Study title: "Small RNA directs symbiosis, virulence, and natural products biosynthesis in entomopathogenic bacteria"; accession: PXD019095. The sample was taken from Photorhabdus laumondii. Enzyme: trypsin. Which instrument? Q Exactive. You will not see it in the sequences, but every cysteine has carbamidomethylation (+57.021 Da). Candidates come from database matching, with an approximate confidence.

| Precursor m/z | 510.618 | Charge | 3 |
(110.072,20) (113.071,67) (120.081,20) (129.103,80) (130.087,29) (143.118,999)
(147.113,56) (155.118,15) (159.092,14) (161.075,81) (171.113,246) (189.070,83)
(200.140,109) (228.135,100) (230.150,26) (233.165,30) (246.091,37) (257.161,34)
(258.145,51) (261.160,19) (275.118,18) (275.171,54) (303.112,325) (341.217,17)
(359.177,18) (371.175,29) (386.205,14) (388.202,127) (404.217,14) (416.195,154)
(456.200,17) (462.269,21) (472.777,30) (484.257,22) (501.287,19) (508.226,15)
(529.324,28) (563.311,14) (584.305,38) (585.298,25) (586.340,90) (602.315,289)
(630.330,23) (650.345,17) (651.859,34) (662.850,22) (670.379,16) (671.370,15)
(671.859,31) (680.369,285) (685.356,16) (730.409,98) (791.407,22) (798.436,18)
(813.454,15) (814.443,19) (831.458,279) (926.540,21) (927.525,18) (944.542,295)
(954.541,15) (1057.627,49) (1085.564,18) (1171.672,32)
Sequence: AVGMNIITKPTEQK
Confidence: 0.99
Share of listed intensity explained: 85%
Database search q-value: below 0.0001
Source protein: 3-oxoacyl-[acyl-carrier-protein] synthase 1 (fabB, A0A6L9JP37)
Protein positions: 366-379
Taxon: Photorhabdus laumondii
Neutral mass: 1528.832 Da
Residues the ladder does not order: A1-V2, P10-T11
Fragment ions: [(129.103, "y1-18"), (130.087, "y1-17"), (143.118, "a2"), (147.113, "y1"), (161.075, "internal-GM-28"), (171.113, "b2"), (189.070, "internal-GM"), (200.140, "a3"), (228.135, "b3"), (230.150, "internal-TK"), (246.091, "internal-MN"), (257.161, "y2-18"), (258.145, "y2-17"), (275.171, "y2"), (303.112, "internal-GMN"), (341.217, "internal-NII"), (359.177, "b4"), (386.205, "y3-18"), (404.217, "y3"), (416.195, "internal-GMNI"), (472.777, "y8(2+)"), (584.305, "y5-18"), (586.340, "y10(2+)"), (602.315, "y5"), (651.859, "y11(2+)"), (671.370, "y12-18(2+)"), (671.859, "y12-17(2+)"), (680.369, "y12(2+)"), (730.409, "y6"), (813.454, "y7-18"), (831.458, "y7"), (926.540, "y8-18"), (944.542, "y8"), (1057.627, "y9"), (1171.672, "y10")]